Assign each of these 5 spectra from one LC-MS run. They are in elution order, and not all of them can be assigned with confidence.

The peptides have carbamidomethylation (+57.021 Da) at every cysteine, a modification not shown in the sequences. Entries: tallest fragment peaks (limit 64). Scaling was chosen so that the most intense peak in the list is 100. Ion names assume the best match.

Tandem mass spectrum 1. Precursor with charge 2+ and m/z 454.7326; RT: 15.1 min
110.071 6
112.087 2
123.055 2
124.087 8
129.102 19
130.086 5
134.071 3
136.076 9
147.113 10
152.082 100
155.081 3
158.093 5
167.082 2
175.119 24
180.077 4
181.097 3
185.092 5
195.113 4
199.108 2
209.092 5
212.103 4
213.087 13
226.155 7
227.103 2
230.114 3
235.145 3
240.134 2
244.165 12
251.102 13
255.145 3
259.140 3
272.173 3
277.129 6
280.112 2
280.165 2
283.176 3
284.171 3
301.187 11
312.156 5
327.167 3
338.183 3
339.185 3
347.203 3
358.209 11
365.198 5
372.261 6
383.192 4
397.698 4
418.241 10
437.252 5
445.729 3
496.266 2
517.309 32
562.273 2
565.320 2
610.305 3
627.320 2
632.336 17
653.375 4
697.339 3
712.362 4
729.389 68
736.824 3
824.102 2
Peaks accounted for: 110.071 immonium H, 112.087 immonium R-NH3, 152.082 a1, 158.093 y1-NH3, 175.119 y1, 180.077 b1, 185.092 int. PD-CO, 213.087 int. PD, 259.140 y2-NH3, 277.129 b2, 312.156 int. PDV, 347.203 y3, 365.198 y7(2+), 383.192 int. PDVA, 418.241 y4, 445.729 parent-H2O(2+), 517.309 y5, 632.336 y6, 712.362 y7-NH3, 729.389 y7
Best match: [+42.0106]-HPDVAATR (prob. 99%)

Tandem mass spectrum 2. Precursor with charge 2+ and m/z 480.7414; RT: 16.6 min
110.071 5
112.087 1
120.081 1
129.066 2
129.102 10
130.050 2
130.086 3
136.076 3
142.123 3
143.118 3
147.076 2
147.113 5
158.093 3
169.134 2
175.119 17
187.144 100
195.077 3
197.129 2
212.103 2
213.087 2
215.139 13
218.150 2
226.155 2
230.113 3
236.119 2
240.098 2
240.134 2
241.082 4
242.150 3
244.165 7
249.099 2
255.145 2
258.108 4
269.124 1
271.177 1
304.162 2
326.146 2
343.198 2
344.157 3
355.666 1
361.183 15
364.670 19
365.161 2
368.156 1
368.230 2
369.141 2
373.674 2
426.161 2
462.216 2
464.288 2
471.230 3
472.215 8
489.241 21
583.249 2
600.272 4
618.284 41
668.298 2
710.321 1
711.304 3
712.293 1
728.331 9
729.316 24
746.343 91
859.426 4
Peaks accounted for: 112.087 immonium R-NH3, 158.093 y1-NH3, 175.119 y1, 187.144 a2, 197.129 b2-H2O, 215.139 b2, 230.113 int. QE-CO, 236.119 y4-H2O(2+), 240.098 int. QE-H2O, 242.150 int. LQ, 258.108 int. QE, 304.162 y2, 343.198 b3, 344.157 y3-NH3, 361.183 y3, 364.670 y6-H2O(2+), 365.161 y6-NH3(2+), 373.674 y6(2+), 471.230 y4-H2O, 472.215 y4-NH3, 489.241 y4, 600.272 y5-H2O, 618.284 y5, 728.331 y6-H2O, 729.316 y6-NH3, 746.343 y6, 859.426 y7
Best match: TLQEQGER (prob. 99%)

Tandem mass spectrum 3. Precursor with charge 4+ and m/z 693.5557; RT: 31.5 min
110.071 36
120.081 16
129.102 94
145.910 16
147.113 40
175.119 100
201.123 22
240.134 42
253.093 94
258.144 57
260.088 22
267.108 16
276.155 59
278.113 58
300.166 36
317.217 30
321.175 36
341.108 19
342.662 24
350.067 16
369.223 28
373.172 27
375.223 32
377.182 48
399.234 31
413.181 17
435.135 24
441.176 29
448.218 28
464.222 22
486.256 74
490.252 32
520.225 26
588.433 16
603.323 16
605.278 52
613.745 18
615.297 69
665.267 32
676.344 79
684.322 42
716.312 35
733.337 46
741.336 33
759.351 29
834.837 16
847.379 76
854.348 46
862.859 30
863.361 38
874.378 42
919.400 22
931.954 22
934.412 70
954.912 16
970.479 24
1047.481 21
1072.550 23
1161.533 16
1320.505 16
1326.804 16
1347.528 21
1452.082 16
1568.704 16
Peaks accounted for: 110.071 immonium H, 129.102 y1-H2O, 147.113 y1, 201.123 int. LS, 240.134 b2-H2O, 258.144 b2, 260.088 int. SGD, 276.155 y2, 342.662 b6-H2O(2+), 373.172 b3, 375.223 y3, 486.256 b4, 490.252 y4, 605.278 y5, 615.297 b5, 684.322 b6-H2O, 716.312 y6-NH3, 733.337 y6, 741.336 b7-H2O, 759.351 b7, 847.379 y7, 854.348 b16-NH3(2+), 862.859 b16(2+), 863.361 b16(2+) isotope, 874.378 b8, 919.400 b17(2+), 934.412 y8, 1161.533 y10
Best match: KEDLESGDGNNN[+0.9840]QHANLSNQDDVEK (prob. 30%); alternatively KEDLESGDGNN[+0.9840]NQHANLSNQDDVEK (prob. 25%); alternatively KEDLESGDGN[+0.9840]NNQHANLSNQDDVEK (prob. 20%); alternatively KEDLESGDGNNNQ[+0.9840]HANLSNQDDVEK (prob. 20%)
Positional isomers that this scan does not fully resolve.

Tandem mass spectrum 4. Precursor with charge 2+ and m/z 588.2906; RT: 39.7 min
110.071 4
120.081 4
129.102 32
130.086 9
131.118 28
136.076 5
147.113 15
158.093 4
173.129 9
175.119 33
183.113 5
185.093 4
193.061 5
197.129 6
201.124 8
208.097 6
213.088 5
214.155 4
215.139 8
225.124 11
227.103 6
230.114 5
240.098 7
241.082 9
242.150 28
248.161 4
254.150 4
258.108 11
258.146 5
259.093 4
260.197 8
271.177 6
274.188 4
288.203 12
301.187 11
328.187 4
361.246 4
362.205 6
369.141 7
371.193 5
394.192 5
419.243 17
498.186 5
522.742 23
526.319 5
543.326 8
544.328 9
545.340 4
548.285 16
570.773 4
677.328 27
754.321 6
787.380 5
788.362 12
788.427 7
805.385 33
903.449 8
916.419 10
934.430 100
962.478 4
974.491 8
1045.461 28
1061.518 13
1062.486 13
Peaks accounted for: 158.093 y1-NH3, 175.119 y1, 214.155 a2, 225.124 b2-NH3, 230.114 int. QE-CO, 240.098 int. QE-H2O, 241.082 int. EE-H2O, 242.150 b2, 258.108 int. QE, 259.093 int. EE, 271.177 y2-NH3, 288.203 y2, 371.193 b3, 394.192 y6-H2O(2+), 419.243 y3, 522.742 y8-H2O(2+), 548.285 y4, 677.328 y5, 787.380 y6-H2O, 788.362 y6-NH3, 805.385 y6, 916.419 y7-H2O, 934.430 y7, 1045.461 y8-NH3, 1062.486 y8
Best match: LQEQEEMLR (prob. 99%)

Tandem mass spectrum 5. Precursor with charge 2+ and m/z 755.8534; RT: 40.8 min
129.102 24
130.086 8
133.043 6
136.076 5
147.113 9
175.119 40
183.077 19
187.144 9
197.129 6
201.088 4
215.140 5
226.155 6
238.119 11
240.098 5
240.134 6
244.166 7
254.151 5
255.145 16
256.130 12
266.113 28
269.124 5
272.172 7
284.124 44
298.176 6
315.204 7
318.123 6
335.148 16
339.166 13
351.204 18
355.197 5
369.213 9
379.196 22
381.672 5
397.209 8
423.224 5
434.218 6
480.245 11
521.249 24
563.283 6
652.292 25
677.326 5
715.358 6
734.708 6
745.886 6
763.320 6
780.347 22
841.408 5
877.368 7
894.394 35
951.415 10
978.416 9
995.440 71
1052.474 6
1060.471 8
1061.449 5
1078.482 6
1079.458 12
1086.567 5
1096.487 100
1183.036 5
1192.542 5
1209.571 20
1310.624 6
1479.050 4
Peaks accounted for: 133.043 immonium C(cam), 175.119 y1, 183.077 b2-H2O, 187.144 int. TL-CO, 197.129 int. TL-H2O, 201.088 b2, 215.140 int. TL, 284.124 b3-H2O, 318.123 y2-NH3, 335.148 y2, 381.672 y6-H2O(2+), 397.209 b4-H2O, 434.218 y3, 521.249 y4, 652.292 y5, 763.320 y6-NH3, 780.347 y6, 841.408 b8-H2O, 877.368 y7-NH3, 894.394 y7, 978.416 y8-NH3, 995.440 y8, 1060.471 b10-NH3, 1078.482 y9-H2O, 1079.458 y9-NH3, 1096.487 y9, 1192.542 y10-NH3, 1209.571 y10, 1310.624 y11
Best match: [+42.0106]-TGTLTTNQMSVCR (prob. 99%)

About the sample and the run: Sample from Homo sapiens. Sample details: clinical group: histologically normal; time: adult; material: ovary; extract: SDS-PAGE gel protein fractionation; method: gel fractionation, LTQ Orbitrap Elite; fraction: 09. The protease used was trypsin. The fragmentation method was HCD.